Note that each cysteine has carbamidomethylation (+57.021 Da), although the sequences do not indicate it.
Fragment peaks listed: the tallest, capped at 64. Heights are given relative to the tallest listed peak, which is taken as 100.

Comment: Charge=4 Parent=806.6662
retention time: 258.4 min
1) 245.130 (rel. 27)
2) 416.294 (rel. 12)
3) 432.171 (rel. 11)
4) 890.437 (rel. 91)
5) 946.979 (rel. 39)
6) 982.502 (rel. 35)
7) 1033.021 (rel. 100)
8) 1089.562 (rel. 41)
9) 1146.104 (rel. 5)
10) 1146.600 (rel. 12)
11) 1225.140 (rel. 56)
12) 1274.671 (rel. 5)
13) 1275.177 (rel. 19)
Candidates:
#1 MISSQEVGTLITALGCGIGREEYNIDKLR	highly likely, 90%
PTMs: only the fixed ones | Elemental formula: C137H231N39O46S2 | Precursor error: -0.6 ppm | Share of listed intensity explained: 96% | Observed mass: 3222.636 Da | Residues whose order the peaks leave open: M1-I2, S3-E6, G8-T9, G15-D26, K27-R29
Fragment assignments: 1033.021 [y18++] | 890.437 [y15++] | 1225.140 [y22++] | 1089.562 [y19++] | 946.979 [y16++] | 982.502 [y17++] | 245.130 [b2] | 416.294 [y3] | 1146.600 [y20++ isotope] | 432.171 [internal SSQE] | 1274.671 [y23++] | 1146.104 [y20++]

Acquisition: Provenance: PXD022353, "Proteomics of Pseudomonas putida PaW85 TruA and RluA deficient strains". The sample originates from Pseudomonas putida KT2440. Conditions of this sample: strain: PaW85 (KT2440 isogenic); material: whole cells; genotype: rluA deletion; medium: M9 glucose + casamino acids; time: mid-log phase. Digestion enzyme: trypsin. Mass spectrometer: LTQ Orbitrap XL.